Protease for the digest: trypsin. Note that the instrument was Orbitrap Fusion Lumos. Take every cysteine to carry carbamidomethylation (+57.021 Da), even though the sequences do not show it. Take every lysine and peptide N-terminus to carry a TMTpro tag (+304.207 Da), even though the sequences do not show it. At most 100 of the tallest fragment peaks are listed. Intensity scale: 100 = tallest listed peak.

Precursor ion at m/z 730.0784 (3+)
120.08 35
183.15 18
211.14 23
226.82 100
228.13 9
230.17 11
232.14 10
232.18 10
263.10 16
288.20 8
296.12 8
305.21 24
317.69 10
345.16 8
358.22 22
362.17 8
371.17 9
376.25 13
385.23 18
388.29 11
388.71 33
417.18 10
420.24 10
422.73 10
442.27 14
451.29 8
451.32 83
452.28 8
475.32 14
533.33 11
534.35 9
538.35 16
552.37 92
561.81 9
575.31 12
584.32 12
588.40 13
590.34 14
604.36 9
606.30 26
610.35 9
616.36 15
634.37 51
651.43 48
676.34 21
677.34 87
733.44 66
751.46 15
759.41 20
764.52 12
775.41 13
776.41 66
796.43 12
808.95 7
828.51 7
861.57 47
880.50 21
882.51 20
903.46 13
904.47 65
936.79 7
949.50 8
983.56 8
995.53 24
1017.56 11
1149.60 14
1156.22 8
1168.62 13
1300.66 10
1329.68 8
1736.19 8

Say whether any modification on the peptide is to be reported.
Negative.

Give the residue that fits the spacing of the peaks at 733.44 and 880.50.
The step is 147.06; phenylalanine (F) has residue mass 147.07 and matches it.

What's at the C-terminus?
Lysine, symbol K.

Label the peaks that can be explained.
mz,ion
451.32,y1
552.37,y2
651.43,y3
764.52,y4
861.57,y5
420.24,b1
533.33,b2
634.37,b3
733.44,b4
880.50,b5
995.53,b6
534.35,y2-H2O
616.36,b3-H2O
1149.60,b8-H2O
362.17,internal VFD
371.17,internal CPL
120.08,imm(F)
305.21,intact tag

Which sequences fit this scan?
1) DLTVFDATCPLVTK, 99%

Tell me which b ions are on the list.
b1, b2, b3, b4, b5 and b6.

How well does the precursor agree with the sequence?
Computed m/z 730.0775, giving +1.2 ppm error.

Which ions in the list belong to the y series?
y1, y2, y3, y4 and y5.